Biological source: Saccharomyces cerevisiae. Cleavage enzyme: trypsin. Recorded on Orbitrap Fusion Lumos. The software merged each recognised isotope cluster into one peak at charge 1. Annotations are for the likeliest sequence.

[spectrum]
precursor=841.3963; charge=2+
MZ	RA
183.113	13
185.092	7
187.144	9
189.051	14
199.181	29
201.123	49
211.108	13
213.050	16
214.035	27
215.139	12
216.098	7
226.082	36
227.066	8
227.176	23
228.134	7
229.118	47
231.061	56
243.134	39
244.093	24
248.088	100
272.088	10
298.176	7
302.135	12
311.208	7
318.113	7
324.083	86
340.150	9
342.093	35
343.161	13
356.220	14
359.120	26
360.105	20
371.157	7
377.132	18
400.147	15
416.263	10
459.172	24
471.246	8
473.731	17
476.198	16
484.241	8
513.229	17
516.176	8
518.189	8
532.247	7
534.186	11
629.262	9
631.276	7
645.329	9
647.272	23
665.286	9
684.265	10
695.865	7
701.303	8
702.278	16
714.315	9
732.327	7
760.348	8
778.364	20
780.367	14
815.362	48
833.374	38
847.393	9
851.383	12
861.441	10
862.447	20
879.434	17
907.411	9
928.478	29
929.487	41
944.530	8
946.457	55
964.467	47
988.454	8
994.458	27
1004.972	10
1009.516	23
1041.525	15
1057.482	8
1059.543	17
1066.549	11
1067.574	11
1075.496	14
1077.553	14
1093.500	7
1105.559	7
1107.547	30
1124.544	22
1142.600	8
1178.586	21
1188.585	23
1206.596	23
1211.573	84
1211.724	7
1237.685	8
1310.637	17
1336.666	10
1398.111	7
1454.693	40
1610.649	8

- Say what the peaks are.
  248.088 is y_2, 377.132 is y_3, 476.198 is y_4, 201.123 is b_2, 851.383 is b_8, 964.467 is b_9, 1077.553 is b_10, 1206.596 is b_11, 231.061 is y_2-NH3, 359.120 is y_3-H2O, 360.105 is y_3-NH3, 459.172 is y_4-NH3, 701.303 is y_6-NH3, 183.113 is b_2-H2O, 484.241 is b_5-H2O, 631.276 is b_6-H2O, 732.327 is b_7-H2O, 833.374 is b_8-H2O, 946.457 is b_9-H2O, 1059.543 is b_10-H2O, 1142.600 is b_11-CH4SO, 1188.585 is b_11-H2O, 302.135 is int. SVD, 343.161 is int. VEN, 356.220 is int. LLE, 471.246 is int. LEVE

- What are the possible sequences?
  LSVDSM(ox)TTLLEVEND, secure

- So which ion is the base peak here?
  The peak at m/z 248.088 belongs to y_2, i.e. the last 2 residues (ND), charge 1+.

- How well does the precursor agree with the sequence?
  m/z (calc) = 841.3955; error = +1.0 ppm.

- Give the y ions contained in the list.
  y2, y3 and y4.

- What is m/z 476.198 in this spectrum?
  For m/z 476.198, the assignment is y_4: the last 4 residues (VEND), charge 1+.